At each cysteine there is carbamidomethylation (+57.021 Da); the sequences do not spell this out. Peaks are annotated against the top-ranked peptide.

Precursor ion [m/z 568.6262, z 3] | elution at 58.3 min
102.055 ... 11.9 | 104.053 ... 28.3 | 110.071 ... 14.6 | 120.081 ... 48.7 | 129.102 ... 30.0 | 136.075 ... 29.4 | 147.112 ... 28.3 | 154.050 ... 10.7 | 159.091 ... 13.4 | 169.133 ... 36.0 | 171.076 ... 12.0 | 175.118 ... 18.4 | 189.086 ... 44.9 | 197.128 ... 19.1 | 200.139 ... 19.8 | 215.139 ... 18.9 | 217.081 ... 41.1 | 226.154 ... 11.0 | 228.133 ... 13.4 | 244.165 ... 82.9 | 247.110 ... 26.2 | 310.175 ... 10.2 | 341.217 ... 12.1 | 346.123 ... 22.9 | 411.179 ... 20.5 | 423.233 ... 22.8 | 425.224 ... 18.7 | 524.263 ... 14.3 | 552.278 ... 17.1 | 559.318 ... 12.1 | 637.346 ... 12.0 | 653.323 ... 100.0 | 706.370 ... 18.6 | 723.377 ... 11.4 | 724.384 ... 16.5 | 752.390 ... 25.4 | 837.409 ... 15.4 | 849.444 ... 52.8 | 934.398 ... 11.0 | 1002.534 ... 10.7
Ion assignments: 653.323 -> y5; 849.444 -> y7; 120.081 -> Imm-F; 169.133 -> int(PV-CO); 104.053 -> Imm-M; 752.390 -> y6; 423.233 -> y3; 411.179 -> b3; 197.128 -> int(PV); 425.224 -> y7++; 706.370 -> b6-H2O; 175.118 -> y1; 552.278 -> y4; 724.384 -> b6; 837.409 -> b7-H2O; 110.071 -> Imm-H; 524.263 -> b4; 637.346 -> b5; 102.055 -> Imm-E; 310.175 -> b5-H2O++
Hits:
1) ICHLLSMPVTEFTR (0.99)
Modified residues: only the fixed ones; Formula: C75H122N20O21S2; Calculated mass: 1702.8535 Da; Error: +1.9 ppm; Share of listed intensity explained: 53%; Cleavages seen: 10 of 13; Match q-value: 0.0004; Measured neutral mass: 1702.857 Da; Residues the ladder does not order: I1-H3, F12-T13

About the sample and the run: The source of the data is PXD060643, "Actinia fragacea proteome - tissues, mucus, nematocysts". The sample comes from Actinia fragacea. Recorded for this sample: material: nematocysts; extract: SDT buffer protein extract, trypsin digest. Digestion was done with trypsin. Instrument | Q Exactive HF.